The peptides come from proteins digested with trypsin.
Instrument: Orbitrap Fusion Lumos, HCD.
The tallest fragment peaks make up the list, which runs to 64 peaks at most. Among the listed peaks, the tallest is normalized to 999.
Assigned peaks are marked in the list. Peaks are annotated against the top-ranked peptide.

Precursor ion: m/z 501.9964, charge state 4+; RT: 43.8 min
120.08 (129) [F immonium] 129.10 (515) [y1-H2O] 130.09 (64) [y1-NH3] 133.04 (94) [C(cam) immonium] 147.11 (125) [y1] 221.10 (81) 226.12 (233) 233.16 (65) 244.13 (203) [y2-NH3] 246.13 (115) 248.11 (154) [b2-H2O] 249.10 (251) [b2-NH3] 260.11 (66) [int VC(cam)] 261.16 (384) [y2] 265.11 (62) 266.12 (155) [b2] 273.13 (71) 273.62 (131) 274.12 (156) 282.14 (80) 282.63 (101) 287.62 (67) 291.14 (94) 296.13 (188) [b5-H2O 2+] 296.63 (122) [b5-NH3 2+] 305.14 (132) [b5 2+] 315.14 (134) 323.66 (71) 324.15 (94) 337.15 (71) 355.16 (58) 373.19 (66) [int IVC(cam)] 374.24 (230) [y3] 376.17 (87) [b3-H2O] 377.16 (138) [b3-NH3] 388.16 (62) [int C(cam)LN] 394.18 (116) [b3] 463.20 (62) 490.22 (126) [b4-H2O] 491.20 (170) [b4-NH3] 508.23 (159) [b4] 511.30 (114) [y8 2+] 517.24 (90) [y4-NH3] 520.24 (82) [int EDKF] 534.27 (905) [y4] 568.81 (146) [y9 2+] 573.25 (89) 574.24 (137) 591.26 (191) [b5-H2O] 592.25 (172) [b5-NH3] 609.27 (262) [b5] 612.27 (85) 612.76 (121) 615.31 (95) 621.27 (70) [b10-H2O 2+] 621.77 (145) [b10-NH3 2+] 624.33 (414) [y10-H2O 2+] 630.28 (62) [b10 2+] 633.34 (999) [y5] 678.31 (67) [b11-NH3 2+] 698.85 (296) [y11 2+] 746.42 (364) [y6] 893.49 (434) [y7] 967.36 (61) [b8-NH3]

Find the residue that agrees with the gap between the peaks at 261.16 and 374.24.
The gap equals 113.08 and corresponds to leucine or isoleucine (L/I), which has a residue mass of 113.08.

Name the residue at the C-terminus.
It is lysine (K).

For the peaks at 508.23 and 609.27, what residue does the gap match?
The gap is 101.04, which matches threonine (T), residue mass 101.05.

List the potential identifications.
QHQNTMEDKFIVC(cam)LNK
Conf.: confident, 99%
Alternatives: none in contention

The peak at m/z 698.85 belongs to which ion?
What appears at m/z 698.85 is y11 2+, namely the last 11 residues (MEDKFIVCLNK), charge 2+.

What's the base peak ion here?
At m/z 633.34 the ion is y5, which denotes the last 5 residues (VCLNK), charge 1+.

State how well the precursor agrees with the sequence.
The error is +0.4 ppm, given a calculated m/z of 501.9962.

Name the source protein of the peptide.
DNA-dependent protein kinase catalytic subunit (PRKDC, P78527), residues 2351 to 2366.